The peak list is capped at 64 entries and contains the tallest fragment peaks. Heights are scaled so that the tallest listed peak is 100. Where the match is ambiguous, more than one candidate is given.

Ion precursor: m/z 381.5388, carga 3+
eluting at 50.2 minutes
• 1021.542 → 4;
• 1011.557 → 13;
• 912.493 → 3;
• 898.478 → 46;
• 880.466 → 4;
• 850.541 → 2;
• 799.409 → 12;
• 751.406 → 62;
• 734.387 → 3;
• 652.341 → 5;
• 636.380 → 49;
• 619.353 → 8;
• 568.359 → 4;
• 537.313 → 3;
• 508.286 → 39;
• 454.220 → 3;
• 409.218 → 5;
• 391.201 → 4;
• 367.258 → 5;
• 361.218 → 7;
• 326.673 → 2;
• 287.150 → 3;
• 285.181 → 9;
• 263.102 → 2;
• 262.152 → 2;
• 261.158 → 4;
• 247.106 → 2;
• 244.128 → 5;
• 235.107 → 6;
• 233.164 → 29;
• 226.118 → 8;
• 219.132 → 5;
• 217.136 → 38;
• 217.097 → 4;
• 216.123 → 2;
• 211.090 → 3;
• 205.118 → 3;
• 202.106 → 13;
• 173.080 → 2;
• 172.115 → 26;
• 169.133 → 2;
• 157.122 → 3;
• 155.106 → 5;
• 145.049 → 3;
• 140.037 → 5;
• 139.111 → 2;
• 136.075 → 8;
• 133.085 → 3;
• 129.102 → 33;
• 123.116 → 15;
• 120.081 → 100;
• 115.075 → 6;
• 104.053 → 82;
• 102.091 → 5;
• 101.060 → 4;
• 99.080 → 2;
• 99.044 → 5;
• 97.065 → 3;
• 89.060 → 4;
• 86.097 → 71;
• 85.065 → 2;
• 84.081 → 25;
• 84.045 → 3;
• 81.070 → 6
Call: MLFDKFRSV [99%]
Molecular formula: C53H83N13O13S
Calculated monoisotopic mass: 1141.5954 Da
Organism: Homo sapiens
Precursor neutral mass: 1141.595 Da
Peak annotations:
  205.118 y2
  361.218 y3
  508.286 y4
  636.380 y5
  751.406 y6
  898.478 y7
  1011.557 y8
  619.353 y5-NH3
  880.466 y7-H2O
  217.136 a2
  233.164 int. LF-CO
  235.107 int. FD-CO
  244.128 int. DK
  261.158 int. LF
  263.102 int. FD
  84.081 Imm-K-NH3
  86.097 Imm-L/I
  104.053 Imm-M
  120.081 Imm-F

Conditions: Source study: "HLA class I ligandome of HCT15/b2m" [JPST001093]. Species of origin: Homo sapiens. Data were acquired on peptides that had not been treated with a protease. Spectra from Q Exactive.